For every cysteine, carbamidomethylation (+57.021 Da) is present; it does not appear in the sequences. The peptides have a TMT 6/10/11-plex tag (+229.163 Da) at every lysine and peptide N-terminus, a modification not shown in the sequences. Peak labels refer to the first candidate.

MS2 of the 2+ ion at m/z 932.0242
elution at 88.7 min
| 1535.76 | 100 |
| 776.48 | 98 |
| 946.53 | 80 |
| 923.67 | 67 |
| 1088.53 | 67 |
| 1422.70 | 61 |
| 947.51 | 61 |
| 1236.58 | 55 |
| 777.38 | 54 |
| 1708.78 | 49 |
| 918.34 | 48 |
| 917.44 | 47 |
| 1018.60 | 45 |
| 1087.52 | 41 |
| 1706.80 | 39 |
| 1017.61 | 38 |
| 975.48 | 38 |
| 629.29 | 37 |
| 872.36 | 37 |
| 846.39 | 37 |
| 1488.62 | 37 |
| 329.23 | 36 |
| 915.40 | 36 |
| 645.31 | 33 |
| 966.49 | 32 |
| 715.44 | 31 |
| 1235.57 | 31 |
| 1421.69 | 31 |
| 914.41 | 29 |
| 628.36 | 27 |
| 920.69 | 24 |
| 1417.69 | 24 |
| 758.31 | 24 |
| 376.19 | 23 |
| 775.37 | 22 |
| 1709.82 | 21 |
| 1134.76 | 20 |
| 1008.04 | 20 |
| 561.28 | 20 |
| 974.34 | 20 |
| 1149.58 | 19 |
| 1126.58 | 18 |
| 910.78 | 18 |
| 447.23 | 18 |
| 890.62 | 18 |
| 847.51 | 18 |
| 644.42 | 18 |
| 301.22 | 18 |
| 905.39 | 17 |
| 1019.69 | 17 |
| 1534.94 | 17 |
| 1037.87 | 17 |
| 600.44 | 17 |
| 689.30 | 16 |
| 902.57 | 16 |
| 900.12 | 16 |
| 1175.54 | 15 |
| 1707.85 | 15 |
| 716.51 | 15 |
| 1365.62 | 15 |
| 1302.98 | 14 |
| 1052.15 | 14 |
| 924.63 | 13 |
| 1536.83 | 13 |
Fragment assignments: y_5 776.48 | y_7 946.53 | y_7 isotope 947.51 | y_5 isotope 777.38 | b_7 917.44 | b_9 1087.52 | y_8 1017.61 | b_6 846.39 | b_1 329.23 | b_5 715.44 | y_10 1235.57 | y_12 1421.69 | b_4 628.36 | y_1 376.19 | y_3 561.28 | y_2 447.23 | b_6 isotope 847.51 | a_1 301.22 | y_13 1534.94 | a_4 600.44 | y_4 689.30 | b_5 isotope 716.51
ID: VLGESMAGISQNAK, near certain, 99%
Protein match: Talin-2 (TLN2, Q9Y4G6) | Protein positions: 1404-1417 | Organism: Homo sapiens | Neutral mass: 1862.034 Da | Order not shown by the fragments: G3-E4, G8-I9

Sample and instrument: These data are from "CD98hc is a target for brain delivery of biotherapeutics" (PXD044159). The sample analysed here came from Homo sapiens. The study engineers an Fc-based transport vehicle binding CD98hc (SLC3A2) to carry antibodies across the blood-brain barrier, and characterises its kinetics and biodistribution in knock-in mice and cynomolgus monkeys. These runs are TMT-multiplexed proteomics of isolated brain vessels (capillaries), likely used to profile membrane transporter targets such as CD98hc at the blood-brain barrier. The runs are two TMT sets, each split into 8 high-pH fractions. Digested with trypsin. Mass spectrometer Orbitrap Fusion, fragmentation CID. Expect fragment mass errors of up to 0.5 m/z.